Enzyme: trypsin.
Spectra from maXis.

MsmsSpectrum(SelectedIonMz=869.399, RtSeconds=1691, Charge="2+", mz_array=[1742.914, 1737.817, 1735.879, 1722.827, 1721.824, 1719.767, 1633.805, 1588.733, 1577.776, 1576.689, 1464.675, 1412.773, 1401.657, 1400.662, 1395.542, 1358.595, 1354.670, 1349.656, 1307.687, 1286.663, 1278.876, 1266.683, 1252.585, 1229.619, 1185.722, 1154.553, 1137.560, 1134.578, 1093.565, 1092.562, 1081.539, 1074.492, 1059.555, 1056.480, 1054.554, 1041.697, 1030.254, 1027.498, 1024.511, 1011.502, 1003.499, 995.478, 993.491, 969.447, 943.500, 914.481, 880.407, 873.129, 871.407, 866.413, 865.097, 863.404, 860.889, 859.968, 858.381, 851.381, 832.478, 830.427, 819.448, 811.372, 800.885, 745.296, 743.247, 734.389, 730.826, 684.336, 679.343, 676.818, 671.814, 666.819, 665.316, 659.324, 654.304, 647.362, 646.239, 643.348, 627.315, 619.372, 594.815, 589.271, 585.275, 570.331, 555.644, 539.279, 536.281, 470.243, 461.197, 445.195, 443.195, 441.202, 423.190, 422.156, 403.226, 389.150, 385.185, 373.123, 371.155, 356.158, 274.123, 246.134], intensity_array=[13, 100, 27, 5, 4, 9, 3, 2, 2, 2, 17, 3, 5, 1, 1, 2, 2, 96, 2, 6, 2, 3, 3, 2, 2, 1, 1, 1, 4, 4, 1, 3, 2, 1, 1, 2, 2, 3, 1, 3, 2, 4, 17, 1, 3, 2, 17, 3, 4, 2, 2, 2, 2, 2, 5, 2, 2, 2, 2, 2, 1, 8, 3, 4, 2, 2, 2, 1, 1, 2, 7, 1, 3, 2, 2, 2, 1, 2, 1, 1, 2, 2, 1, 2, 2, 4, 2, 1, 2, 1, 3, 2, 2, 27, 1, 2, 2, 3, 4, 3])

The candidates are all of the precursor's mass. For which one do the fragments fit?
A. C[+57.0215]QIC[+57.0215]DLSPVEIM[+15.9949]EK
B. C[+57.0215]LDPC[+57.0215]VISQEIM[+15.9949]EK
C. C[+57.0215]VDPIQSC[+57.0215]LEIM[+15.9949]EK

The answer is B. Matches (b and y ions) = 4 for A, 15 for B and 5 for C.

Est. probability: 99%
Interpreted peaks: b2+ 274.123, b3+ 389.150, y3+ 423.190, int. PC[+57.0215]VI 470.243, y4+ 536.281, b5+ 646.239, y5+ 665.316, y11-NH3++ 666.819, b6+ 745.296, b7+ 858.381, precursor-NH3++ 860.889, y7+ 880.407, y8+ 993.491, y9+ 1092.562, y9+ isotope 1093.565, y10+ 1252.585, y11+ 1349.656, y12+ 1464.675, y13+ 1577.776